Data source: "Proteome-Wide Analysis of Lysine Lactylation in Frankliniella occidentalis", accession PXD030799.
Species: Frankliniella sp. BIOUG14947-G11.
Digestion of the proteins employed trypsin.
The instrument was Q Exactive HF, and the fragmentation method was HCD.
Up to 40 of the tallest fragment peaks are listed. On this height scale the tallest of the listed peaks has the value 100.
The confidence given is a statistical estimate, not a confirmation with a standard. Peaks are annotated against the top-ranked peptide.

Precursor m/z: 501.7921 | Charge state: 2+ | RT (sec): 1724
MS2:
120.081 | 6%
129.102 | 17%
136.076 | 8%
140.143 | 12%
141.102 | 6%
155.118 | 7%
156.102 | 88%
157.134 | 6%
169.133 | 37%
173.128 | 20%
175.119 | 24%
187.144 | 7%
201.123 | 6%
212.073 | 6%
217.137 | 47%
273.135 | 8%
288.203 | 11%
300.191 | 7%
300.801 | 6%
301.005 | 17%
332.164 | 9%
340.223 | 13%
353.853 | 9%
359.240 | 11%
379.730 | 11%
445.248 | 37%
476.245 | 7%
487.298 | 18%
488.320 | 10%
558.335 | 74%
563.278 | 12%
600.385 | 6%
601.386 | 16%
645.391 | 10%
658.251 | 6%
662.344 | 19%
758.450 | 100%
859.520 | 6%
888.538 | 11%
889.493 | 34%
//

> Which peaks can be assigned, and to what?
y1 (175.119), a2 (217.137), y2 (288.203), int MK[Lactyl] (332.164), y3 (359.240), y6++ (379.730), b3 (445.248), y4 (487.298), y5 (558.335), y6 (758.450), y7 (889.493)

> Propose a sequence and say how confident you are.
* IMK[Lactyl]AQALR (prob. 90%)

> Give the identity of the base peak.
That peak, m/z 758.450, is y6: the last 6 residues (KAQALR), charge 1+.

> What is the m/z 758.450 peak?
Ion y6 is the peak at m/z 758.450: the last 6 residues (KAQALR), charge 1+.

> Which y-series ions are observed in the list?
y1, y2, y3, y4, y5, y6 and y7.

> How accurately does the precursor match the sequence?
The error is +0.5 ppm relative to the theoretical m/z of 501.7919.